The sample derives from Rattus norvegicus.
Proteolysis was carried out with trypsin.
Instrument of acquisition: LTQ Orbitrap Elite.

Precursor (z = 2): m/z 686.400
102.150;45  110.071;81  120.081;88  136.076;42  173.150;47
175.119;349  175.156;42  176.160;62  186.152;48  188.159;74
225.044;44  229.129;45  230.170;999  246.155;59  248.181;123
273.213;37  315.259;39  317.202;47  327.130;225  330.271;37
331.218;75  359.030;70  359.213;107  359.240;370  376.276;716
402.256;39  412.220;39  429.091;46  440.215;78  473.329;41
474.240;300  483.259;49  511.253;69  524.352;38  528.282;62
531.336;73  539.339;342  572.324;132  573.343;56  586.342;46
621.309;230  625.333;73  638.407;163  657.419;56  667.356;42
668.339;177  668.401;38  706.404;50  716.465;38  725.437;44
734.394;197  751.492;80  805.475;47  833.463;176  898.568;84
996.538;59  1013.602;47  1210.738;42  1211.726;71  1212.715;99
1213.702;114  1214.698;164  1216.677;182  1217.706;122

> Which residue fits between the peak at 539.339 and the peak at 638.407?
Difference 99.068, in line with valine (V) (residue mass 99.068).

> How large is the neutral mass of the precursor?
The expression (m/z − 1.00728) × 2 evaluates to 1370.785 Da.

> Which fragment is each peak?
120.081 immonium F | 136.076 immonium Y | 230.170 intact tag | 331.218 a1 | 359.213 b1 | 376.276 y1 | 474.240 b2 | 539.339 y2 | 621.309 b3 | 638.407 y3 | 734.394 b4 | 751.492 y4 | 833.463 b5 | 898.568 y5

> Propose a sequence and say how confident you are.
1. [TMT6plex]-EDFLVYK[TMT6plex], firm

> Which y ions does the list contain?
y1, y2, y3, y4 and y5.